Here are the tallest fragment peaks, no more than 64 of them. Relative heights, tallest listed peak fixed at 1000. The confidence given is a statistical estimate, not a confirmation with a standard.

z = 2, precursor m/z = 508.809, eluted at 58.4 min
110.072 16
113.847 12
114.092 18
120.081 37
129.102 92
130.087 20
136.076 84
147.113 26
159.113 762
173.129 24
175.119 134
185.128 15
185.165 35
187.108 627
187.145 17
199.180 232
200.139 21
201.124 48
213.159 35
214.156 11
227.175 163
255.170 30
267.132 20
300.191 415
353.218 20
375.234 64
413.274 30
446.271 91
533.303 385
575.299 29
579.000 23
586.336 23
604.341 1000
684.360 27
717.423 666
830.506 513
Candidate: SVLLASASLR (0.99)
Modifications: none
Chemical formula: C44H81N13O14
Backbone bonds with an ion: 7 of 9
From protein: Dynein, axonemal, heavy chain 3, isoform D (Dnah3, Q9VZ77)
Protein positions: 1837-1846
Observed mass: 1015.603 Da
What each peak is: 159.113 = a2, 173.129 = internal SL-CO, 175.119 = y1, 185.128 = internal LA, 185.165 = internal VL-CO, 187.108 = b2, 199.180 = internal LL-CO, 201.124 = internal SL, 213.159 = internal VL, 227.175 = internal LL, 300.191 = b3, 375.234 = y3, 413.274 = b4, 446.271 = y4, 533.303 = y5, 604.341 = y6, 717.423 = y7, 830.506 = y8

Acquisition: The analysed material came from Drosophila melanogaster. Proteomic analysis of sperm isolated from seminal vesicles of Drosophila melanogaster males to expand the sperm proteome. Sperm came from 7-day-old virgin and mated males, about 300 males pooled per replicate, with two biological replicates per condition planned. Conditions of this sample: strain: w1118; material: sperm from seminal vesicles; time: 7 days old; medium: cornmeal medium. Digest: trypsin. Acquisition instrument: Q Exactive.